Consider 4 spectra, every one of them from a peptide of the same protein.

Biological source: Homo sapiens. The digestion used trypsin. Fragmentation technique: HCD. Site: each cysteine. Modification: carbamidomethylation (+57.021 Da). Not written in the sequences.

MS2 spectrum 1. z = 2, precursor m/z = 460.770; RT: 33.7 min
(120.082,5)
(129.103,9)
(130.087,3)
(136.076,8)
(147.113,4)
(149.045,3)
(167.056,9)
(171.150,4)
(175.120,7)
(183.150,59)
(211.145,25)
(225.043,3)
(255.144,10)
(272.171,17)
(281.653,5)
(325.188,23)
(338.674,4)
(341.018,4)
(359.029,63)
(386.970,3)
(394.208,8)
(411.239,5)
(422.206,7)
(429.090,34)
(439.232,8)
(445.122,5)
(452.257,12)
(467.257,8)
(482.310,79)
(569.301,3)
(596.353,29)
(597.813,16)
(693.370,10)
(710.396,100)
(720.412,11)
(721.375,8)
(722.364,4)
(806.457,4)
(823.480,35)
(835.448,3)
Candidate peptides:
* PLNNPLPR	firm, 99%
Ions assigned: 175.120: y1, 183.150: a2, 211.145: b2, 255.144: y2-NH3, 272.171: y2, 325.188: b3, 411.239: a4, 422.206: b4-NH3, 439.232: b4, 452.257: p-NH3(2+), 482.310: y4, 596.353: y5, 693.370: y6-NH3, 710.396: y6, 806.457: y7-NH3, 823.480: y7

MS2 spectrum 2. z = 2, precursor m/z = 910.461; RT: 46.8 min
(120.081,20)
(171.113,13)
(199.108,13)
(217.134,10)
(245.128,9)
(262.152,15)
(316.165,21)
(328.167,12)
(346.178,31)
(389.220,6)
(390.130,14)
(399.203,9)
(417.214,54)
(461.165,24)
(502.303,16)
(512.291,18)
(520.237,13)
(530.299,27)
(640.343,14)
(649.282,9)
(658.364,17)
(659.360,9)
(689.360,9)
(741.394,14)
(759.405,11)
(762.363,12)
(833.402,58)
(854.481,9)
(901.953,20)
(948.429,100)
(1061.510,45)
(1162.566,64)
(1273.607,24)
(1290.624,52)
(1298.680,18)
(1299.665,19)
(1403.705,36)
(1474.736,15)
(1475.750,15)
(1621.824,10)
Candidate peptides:
* TPFALQTIN[Deamidated]ALEEESR	firm, 99%
Ions assigned: 120.081: F immonium, 171.113: a2, 199.108: b2, 245.128: y2-NH3, 262.152: y2, 316.165: internal PFA, 328.167: b3-H2O, 346.178: b3, 389.220: a4, 399.203: b4-H2O, 417.214: b4, 502.303: a5, 512.291: b5-H2O, 520.237: y4, 530.299: b5, 640.343: b6-H2O, 649.282: y5, 658.364: b6, 741.394: b7-H2O, 759.405: b7, 762.363: y6, 833.402: y7, 854.481: b8-H2O, 901.953: p-NH3(2+), 948.429: y8, 1061.510: y9, 1162.566: y10, 1273.607: y11-NH3, 1290.624: y11, 1403.705: y12, 1474.736: y13, 1475.750: y13 isotope, 1621.824: y14

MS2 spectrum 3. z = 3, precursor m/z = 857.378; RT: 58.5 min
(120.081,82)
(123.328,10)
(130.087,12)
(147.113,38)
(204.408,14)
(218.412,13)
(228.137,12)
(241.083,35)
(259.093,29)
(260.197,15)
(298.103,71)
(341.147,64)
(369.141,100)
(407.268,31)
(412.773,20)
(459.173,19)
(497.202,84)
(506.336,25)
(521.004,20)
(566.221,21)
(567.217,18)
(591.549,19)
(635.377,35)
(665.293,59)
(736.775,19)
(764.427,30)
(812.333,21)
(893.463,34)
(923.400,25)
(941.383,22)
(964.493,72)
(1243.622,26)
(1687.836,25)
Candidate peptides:
* [Gln->pyro-Glu]-QEGAQSVEEMFEEEAEEEVFLK	firm, 99%
Ions assigned: 120.081: F immonium, 130.087: y1-NH3, 147.113: y1, 241.083: b2, 259.093: internal EE, 260.197: y2, 298.103: b3, 341.147: a4, 369.141: b4, 407.268: y3, 459.173: internal EEEA, 497.202: b5, 506.336: y4, 566.221: b6-H2O, 635.377: y5, 665.293: b7-H2O, 764.427: y6, 812.333: b8, 893.463: y7, 941.383: b9, 964.493: y8

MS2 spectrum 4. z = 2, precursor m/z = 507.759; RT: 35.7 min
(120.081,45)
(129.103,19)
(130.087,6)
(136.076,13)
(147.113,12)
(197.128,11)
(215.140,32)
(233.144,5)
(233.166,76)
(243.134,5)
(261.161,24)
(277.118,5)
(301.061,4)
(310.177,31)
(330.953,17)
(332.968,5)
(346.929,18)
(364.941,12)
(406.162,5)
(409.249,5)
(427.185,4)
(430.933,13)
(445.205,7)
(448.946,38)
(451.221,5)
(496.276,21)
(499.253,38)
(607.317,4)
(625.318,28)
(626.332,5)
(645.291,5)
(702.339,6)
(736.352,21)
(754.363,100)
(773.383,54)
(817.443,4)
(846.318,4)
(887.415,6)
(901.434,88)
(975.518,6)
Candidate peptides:
* IFQ[Deamidated]ESVYK	good, 90%
Ions assigned: 120.081: F immonium, 129.103: y1-H2O, 130.087: y1-NH3, 136.076: Y immonium, 147.113: y1, 233.166: a2, 261.161: b2, 277.118: internal FQ[Deamidated], 310.177: y2, 406.162: internal FQ[Deamidated]E, 409.249: y3, 451.221: y7(2+), 496.276: y4, 499.253: p-NH3(2+), 625.318: y5, 736.352: y6-H2O, 754.363: y6, 901.434: y7

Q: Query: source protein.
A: TIR domain-containing adapter molecule 2 (TICAM2, Q86XR7).

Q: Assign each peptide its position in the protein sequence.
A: QEGAQSVEEMFEEEAEEEVFLK (59-80), PLNNPLPR (175-182), TPFALQTINALEEESR (185-200), IFQESVYK (209-216).

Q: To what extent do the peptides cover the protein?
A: Together they cover 54 out of 235 residues (23%).